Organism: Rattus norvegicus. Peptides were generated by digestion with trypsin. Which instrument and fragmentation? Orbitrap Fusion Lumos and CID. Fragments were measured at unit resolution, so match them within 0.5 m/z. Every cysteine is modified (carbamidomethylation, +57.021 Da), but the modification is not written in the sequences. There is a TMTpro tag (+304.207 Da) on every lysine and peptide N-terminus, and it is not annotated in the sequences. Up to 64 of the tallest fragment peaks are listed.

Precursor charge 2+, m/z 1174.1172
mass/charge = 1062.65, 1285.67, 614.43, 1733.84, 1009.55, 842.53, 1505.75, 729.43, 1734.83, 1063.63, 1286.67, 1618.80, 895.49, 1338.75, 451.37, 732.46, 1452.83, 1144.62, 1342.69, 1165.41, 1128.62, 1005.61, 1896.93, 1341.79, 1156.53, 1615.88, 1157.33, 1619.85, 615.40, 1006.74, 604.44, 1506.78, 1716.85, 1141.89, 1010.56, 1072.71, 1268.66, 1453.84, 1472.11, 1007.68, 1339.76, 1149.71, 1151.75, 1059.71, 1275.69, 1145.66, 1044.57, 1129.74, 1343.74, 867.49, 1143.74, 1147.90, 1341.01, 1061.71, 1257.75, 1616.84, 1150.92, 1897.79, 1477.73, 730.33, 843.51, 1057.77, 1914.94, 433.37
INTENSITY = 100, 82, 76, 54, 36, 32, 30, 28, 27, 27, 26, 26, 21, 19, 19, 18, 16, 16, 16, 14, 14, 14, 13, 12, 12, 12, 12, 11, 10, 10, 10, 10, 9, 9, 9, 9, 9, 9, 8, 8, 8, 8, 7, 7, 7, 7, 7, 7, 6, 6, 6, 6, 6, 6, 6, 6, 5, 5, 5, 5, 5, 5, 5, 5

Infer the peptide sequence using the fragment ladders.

Precursor m/z 1174.1172, charge 2+, neutral mass 2346.220 Da.

Stepping through the y ions from the C-terminus, beginning from water plus a proton (19.018):
y1 451.37: +432.35 = K(+304.21)
y2 614.43: +163.06 = Y
y3 729.43: +115.00 = D
y4 842.53: +113.10 = L/I
y5 1005.61: +163.08 = Y
y6 1062.65: +57.04 = G
y8 1338.75: +276.10 = tentatively E + F, or E + M(+15.99), or L/I + Y, order unknown
y9 1452.83: +114.08 = N
y10 1615.88: +163.05 = Y
y(n) 1914.94: +299.06 = tentatively L/I + W, order unknown
The last y ion falls 432.29 short of MH+, which corresponds to tentatively Q, or A + G, after taking off the terminal +304.21, order unknown

We read the b series from the N-terminus, starting from a proton (1.007):
b(n) 604.44: +603.43 = tentatively L/I + W, after taking off the terminal +304.21, order unknown
b(n) 732.46: +128.02 = Q
b(n) 895.49: +163.03 = Y
b(n) 1009.55: +114.06 = N
b(n) 1285.67: +276.12 = tentatively E + F, or E + M(+15.99), or L/I + Y, order unknown
b(n) 1342.69: +57.02 = G
b(n) 1505.75: +163.06 = Y
b(n) 1618.80: +113.05 = L/I
b(n) 1733.84: +115.04 = D
b(n) 1896.93: +163.09 = Y
MH+ - H2O - last b ion: 432.29 = K(+304.21)

Between the cleavages of b 604.44 and y 1914.94, by the precursor mass: 171.15 = tentatively G + N, order unknown

The steps fix (432.29 Da)(171.15 Da)QYN(276.12 Da)GYLDYK, where a mass stands for residues that they leave open. Read L as L or I.

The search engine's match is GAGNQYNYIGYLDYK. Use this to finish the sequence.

The gap of 432.29 is (tmtpro)-GA, calculated 432.266.
The gap of 171.15 is GN, calculated 171.064.
The gap of 276.12 is YI, calculated 276.147.
The peptide's calculated mass is 2346.214 Da.

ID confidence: 0.99
Peak identities: 451.37 y1, 614.43 y2, 729.43 y3, 842.53 y4, 1005.61 y5, 1062.65 y6, 1338.75 y8, 1452.83 y9, 1615.88 y10, 1914.94 y13, 604.44 b4, 732.46 b5, 895.49 b6, 1009.55 b7, 1285.67 b9, 1342.69 b10, 1505.75 b11, 1618.80 b12, 1733.84 b13, 1896.93 b14, 1044.57 y6-H2O, 1268.66 b9-NH3, 1716.85 b13-NH3, 867.49 a6, 1144.62 a8, 1257.75 a9, 1477.73 a11, 1165.41 precursor-H2O^2, 615.40 y2 13C, 730.33 y3 13C, 843.51 y4 13C, 1006.74 y5 13C, 1010.56 b7 13C, 1063.63 y6 13C, 1286.67 b9 13C, 1339.76 y8 13C, 1343.74 b10 13C, 1453.84 y9 13C, 1506.78 b11 13C, 1616.84 y10 13C, 1619.85 b12 13C, 1734.83 b13 13C, 1897.79 b14 13C